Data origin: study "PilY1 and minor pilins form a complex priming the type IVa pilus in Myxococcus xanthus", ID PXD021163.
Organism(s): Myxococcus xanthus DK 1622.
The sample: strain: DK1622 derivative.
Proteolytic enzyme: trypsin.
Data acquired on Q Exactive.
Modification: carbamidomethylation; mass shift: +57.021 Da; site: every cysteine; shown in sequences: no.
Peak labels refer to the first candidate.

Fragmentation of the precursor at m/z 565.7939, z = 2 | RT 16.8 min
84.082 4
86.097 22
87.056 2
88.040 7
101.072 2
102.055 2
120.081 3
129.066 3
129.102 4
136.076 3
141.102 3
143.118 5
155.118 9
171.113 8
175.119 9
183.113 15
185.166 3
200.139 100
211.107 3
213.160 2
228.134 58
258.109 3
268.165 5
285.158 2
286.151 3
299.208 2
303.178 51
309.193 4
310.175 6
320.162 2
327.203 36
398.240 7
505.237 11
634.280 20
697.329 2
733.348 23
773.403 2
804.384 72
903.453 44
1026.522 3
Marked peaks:
y1 +R	175.119
y2 +Q	303.178
y4 +SD	505.237
y5 +E	634.280
y6 +V	733.348
y7 +A	804.384
y8 +V	903.453
b2 +NL	228.134
b3 +V	327.203
b4 +A	398.240
y2-NH3	286.151
b2-NH3	211.107
b3-H2O	309.193
b3-NH3	310.175
a1	87.056
a2	200.139
a3	299.208
internal-VA-CO	143.118
internal-VA	171.113
internal-LV-CO	185.166
internal-LV	213.160
imm(L/I)	86.097
imm(D)	88.040
imm(Q)	101.072
imm(E)	102.055
Call: NLVAVESDQR
How sure: 99%
Lower-ranked matches: none
Modifications: none; Elemental formula: C46H79N15O18; Calculated mass: 1129.5728 Da; Mass error: +0.4 ppm; Share of listed intensity explained: 89%; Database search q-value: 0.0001; Taxon: Myxococcus xanthus; Precursor neutral mass: 1129.573 Da; Order taken from the database: N1-L2, S7-D8